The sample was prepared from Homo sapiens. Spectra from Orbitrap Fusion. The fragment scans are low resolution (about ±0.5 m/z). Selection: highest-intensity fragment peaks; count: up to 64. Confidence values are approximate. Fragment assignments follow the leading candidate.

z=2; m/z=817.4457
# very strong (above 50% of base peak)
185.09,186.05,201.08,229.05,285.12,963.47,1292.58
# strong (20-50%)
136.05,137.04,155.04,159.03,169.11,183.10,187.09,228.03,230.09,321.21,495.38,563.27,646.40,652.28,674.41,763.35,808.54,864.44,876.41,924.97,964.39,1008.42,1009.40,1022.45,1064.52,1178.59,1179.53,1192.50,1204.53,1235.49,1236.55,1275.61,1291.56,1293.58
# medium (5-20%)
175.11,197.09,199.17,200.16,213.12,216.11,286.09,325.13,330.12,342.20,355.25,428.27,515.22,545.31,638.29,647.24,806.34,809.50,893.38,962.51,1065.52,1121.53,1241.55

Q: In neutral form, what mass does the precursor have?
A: Result 1632.877 Da; calc: (m/z − 1.00728) × 2.

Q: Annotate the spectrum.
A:
| m/z | ion |
|---|---|
| 185.09 | y1 |
| 321.21 | y2 |
| 563.27 | y4 |
| 763.35 | y6 |
| 876.41 | y7 |
| 963.47 | y8 |
| 1064.52 | y9 |
| 1178.59 | y10 |
| 1292.58 | y11 |
| 229.05 | b2 |
| 342.20 | b3 |
| 545.31 | y4-H2O |
| 1275.61 | y11-NH3 |
| 201.08 | a2 |
| 428.27 | a4 |
| 808.54 | p-H2O 2+ |
| 964.39 | y8 M+1 |
| 1065.52 | y9 M+1 |
| 1179.53 | y10 M+1 |
| 1293.58 | y11 M+1 |

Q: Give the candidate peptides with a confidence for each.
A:
1. DIINNTSLAELEK[+8.0142]R[+10.0083] 0.99

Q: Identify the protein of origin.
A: Poly(A)-specific ribonuclease PARN (PARN, O95453), residues 336 to 349.

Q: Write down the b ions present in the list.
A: b2 and b3.

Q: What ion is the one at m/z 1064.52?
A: The annotation at m/z 1064.52 is y9, which stands for the last 9 residues (TSLAELEKR), charge 1+.

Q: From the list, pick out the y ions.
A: y1, y2, y4, y6, y7, y8, y9, y10 and y11.